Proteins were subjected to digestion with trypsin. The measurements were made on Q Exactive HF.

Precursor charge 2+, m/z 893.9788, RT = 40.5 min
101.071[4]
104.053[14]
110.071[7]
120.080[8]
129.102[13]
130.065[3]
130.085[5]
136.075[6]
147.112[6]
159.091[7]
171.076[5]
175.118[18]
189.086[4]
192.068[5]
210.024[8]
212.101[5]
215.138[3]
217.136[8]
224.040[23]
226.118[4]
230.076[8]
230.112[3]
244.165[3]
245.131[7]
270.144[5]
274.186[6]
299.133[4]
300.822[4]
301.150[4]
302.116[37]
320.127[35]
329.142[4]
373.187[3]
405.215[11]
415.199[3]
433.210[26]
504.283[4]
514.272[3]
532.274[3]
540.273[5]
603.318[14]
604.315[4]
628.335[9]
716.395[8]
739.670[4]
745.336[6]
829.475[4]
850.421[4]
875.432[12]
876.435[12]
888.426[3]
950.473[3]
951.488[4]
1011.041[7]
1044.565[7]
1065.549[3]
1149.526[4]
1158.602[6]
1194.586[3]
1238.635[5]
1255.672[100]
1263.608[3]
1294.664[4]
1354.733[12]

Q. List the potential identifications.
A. STMIVPNSQLISQNVR
Reliability: 0.99
Other candidates: n/a

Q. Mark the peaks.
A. 1255.672: y11 | 302.116: b3-H2O | 320.127: b3 | 433.210: b4 | 175.118: y1 | 603.318: y5 | 104.053: Imm-M | 1354.733: y12 | 405.215: a4 | 628.335: y11++ | 217.136: int(MI-CO) | 716.395: y6 | 1044.565: y9 | 245.131: int(MI) | 274.186: y2 | 1158.602: y10 | 1238.635: y11-NH3 | 212.101: int(PN) | 540.273: int(PNSQL) | 171.076: b2-H2O | 829.475: y7 | 299.133: int(PNS) | 189.086: b2 | 101.071: Imm-Q | 504.283: a5 | 415.199: b4-H2O | 532.274: b5 | 514.272: b5-H2O